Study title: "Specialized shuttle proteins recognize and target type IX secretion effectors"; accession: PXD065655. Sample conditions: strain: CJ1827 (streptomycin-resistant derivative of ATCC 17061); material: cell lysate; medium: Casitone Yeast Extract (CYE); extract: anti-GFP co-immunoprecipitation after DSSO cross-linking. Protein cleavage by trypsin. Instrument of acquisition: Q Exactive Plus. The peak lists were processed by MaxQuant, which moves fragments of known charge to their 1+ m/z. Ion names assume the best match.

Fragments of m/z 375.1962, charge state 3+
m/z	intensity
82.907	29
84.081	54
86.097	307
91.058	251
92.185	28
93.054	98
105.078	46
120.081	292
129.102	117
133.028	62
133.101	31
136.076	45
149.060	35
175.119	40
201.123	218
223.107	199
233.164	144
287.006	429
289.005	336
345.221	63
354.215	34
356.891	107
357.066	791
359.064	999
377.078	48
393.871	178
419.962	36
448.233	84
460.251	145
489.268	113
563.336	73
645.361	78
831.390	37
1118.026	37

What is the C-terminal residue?
R, arginine.

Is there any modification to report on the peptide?
No, there is none to report.

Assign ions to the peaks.
imm(K-NH3) 84.081, imm(L/I) 86.097, imm(Y) 136.076, y1 175.119, a2 201.123, y3 345.221, y8²⁺ 448.233, y4 460.251, y6 645.361

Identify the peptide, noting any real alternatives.
DISYGKDGIR
Reliability: 99%

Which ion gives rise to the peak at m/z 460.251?
m/z 460.251 is assigned as y4, that is, the last 4 residues (DGIR), charge 1+.